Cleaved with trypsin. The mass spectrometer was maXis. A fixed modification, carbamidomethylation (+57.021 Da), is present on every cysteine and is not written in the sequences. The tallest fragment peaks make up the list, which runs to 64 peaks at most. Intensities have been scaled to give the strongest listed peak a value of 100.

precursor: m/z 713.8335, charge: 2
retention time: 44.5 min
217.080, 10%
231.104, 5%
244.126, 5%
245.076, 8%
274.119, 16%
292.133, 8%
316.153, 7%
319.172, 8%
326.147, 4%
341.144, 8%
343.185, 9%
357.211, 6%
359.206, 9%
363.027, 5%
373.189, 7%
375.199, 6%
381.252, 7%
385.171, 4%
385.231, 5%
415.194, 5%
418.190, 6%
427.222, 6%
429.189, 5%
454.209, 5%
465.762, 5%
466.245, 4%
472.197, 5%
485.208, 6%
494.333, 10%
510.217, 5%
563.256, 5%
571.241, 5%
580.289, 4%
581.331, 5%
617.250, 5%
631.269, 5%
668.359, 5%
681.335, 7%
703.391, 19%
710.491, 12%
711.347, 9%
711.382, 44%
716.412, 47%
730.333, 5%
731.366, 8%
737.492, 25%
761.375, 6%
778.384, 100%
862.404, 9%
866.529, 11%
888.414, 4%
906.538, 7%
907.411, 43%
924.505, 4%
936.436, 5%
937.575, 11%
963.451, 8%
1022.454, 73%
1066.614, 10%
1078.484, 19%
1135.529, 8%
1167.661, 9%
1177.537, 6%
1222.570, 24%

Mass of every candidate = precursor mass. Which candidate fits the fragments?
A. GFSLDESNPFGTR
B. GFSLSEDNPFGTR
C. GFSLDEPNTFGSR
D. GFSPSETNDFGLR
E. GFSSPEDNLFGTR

Option C. Matching b and y ions: 7 for A, 4 for B, 10 for C, 3 for D and 3 for E.

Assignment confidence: 99%
Annotation: {"778.384": "y7", "1022.454": "y9", "907.411": "y8", "1222.570": "y11", "274.119": "b3-H2O", "1135.529": "y10", "292.133": "b3", "319.172": "y3", "341.144": "int EPN", "681.335": "y6", "316.153": "int SLD", "631.269": "b6-H2O", "454.209": "y8++", "466.245": "y4"}